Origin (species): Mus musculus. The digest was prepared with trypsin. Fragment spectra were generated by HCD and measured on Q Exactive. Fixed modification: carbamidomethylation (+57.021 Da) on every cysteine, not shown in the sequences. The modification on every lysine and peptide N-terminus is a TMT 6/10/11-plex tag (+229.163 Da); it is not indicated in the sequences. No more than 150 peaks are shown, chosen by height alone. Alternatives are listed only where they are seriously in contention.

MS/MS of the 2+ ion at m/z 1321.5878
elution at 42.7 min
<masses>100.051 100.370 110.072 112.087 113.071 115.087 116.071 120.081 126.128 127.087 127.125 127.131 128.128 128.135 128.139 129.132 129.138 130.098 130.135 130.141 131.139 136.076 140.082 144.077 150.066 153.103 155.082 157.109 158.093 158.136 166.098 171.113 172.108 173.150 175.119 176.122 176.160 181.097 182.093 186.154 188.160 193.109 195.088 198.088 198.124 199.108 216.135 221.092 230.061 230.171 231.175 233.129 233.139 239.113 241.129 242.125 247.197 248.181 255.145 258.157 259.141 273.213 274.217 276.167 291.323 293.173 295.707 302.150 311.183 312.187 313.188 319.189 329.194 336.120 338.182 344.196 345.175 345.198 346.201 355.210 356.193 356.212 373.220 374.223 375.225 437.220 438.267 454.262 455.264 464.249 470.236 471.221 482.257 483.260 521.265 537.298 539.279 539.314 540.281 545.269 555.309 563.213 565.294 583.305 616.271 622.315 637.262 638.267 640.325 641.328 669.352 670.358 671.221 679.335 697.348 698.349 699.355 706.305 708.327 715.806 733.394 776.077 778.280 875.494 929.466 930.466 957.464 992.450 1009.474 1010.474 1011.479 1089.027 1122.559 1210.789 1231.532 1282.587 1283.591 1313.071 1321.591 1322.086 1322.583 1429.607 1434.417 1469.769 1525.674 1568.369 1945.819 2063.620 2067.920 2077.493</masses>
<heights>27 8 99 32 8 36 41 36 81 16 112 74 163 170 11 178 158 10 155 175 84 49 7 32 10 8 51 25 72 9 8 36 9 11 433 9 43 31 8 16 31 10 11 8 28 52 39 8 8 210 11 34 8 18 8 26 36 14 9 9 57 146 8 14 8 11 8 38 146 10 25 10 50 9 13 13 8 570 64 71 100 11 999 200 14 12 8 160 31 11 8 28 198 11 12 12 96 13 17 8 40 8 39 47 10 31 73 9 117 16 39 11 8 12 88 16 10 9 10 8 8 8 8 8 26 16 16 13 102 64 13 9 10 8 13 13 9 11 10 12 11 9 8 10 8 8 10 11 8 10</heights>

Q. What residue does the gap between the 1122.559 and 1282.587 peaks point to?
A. A difference of 160.028 is observed; it matches cysteine (C) with carbamidomethylation, residue mass 160.031.

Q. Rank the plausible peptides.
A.
  DHTGGPYCNECLPGFYGDPTR | secure, 99%

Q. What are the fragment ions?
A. imm H 110.072, imm R-NH3 112.087, imm F 120.081, tag reporter 126.128, internal GP-CO 127.087, tag reporter 127.125, tag reporter 127.131, tag reporter 128.128, tag reporter 128.135, tag reporter 128.139, tag reporter 129.132, tag reporter 129.138, tag reporter 130.135, tag reporter 130.141, tag reporter 131.139, imm Y 136.076, internal GP 155.082, y(1)-H2O 157.109, y(1)-NH3 158.093, internal PT-CO 171.113, y(1) 175.119, y(1) M+1 176.122, internal PT-H2O 181.097, internal PT 199.108, internal YG 221.092, cleaved tag 230.171, cleaved tag M+1 231.175, internal HT 239.113, y(2)-H2O 258.157, y(2)-NH3 259.141, y(2) 276.167, internal PGF 302.150, internal YGD 336.120, b(1) 345.198, b(1) M+1 346.201, y(3)-H2O 355.210, y(3)-NH3 356.193, y(3)-H2O M+1 356.212, y(3) 373.220, y(3) M+1 374.223, y(3) M+2 375.225, a(2) 454.262, a(2) M+1 455.264, b(2)-H2O 464.249, y(4)-H2O 470.236, y(4)-NH3 471.221, b(2) 482.257, b(2) M+1 483.260, y(5) 545.269, a(3) 555.309, b(3)-H2O 565.294, b(3) 583.305, b(4)-H2O 622.315, internal PGFYGD 637.262, internal PGFYGD M+1 638.267, b(4) 640.325, b(4) M+1 641.328, a(5) 669.352, a(5) M+1 670.358, b(5)-H2O 679.335, b(5) 697.348, b(5) M+1 698.349, b(5) M+2 699.355, y(6) 708.327, a(7) 929.466, a(7) M+1 930.466, b(7) 957.464, y(9)-NH3 992.450, y(9) 1009.474, y(9) M+1 1010.474, y(9) M+2 1011.479, y(10) 1122.559, b(9) 1231.532, y(11) 1282.587, y(11) M+1 1283.591, p-NH3^2 1313.071, p^2 1321.591, p^2 M+1 1322.086, p^2 M+2 1322.583, y(13) 1525.674, y(16) 1945.819

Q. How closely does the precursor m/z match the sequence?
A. Theory gives m/z 1321.5837; the error is then +3.1 ppm.

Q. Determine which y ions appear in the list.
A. y1, y2, y3, y5, y6, y9, y10, y11, y13 and y16.

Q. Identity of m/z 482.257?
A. Peak at m/z 482.257, assigned b(2): the first 2 residues (DH), charge 1+.

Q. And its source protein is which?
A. Laminin subunit alpha-2 (Lama2, Q60675), residues 774 to 794.